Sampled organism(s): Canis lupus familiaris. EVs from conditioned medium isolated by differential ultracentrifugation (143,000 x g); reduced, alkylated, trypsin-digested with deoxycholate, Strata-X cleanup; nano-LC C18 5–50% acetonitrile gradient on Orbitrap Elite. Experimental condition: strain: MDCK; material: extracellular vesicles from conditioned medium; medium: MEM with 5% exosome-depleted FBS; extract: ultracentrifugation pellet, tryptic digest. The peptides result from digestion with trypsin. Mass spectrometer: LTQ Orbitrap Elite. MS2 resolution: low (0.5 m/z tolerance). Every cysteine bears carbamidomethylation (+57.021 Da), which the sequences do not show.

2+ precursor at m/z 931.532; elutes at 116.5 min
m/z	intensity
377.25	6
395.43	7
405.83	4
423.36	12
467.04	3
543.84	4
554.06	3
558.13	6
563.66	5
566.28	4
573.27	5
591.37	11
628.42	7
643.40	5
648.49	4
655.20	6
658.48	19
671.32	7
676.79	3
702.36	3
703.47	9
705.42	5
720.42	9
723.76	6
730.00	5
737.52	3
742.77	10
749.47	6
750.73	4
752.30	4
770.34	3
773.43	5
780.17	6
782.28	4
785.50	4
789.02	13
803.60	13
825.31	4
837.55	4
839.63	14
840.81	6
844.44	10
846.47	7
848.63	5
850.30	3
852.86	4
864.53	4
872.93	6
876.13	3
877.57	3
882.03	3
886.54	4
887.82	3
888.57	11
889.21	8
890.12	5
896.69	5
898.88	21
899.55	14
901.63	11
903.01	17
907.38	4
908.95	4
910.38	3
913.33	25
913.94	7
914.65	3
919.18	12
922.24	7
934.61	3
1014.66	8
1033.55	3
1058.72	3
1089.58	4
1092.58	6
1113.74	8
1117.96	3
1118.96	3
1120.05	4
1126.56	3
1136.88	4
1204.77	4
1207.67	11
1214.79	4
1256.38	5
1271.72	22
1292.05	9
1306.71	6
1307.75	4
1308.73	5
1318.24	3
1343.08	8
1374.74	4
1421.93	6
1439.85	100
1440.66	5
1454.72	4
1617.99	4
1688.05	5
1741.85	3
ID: LATHPAGTVLQDGISLIR (prob. 99%)
Modifications: none
Theoretical neutral mass: 1861.0421 Da
Share of listed intensity explained: 39%
Precursor neutral mass: 1861.049 Da
Interpreted peaks: {"423.36": "b(4)", "591.37": "b(6)", "648.49": "b(7)", "658.48": "y(6)", "720.42": "y(14)²⁺", "749.47": "b(8)", "773.43": "y(7)", "789.02": "y(15)²⁺", "839.63": "y(16)²⁺", "844.44": "b(17)²⁺", "848.63": "b(9)", "901.63": "y(8)", "1014.66": "y(9)", "1089.58": "b(11)", "1113.74": "y(10)", "1204.77": "b(12)", "1214.79": "y(11)", "1271.72": "y(12)", "1374.74": "b(14)", "1421.93": "y(14)-H2O", "1439.85": "y(14)", "1440.66": "y(14) iso1", "1688.05": "b(17)"}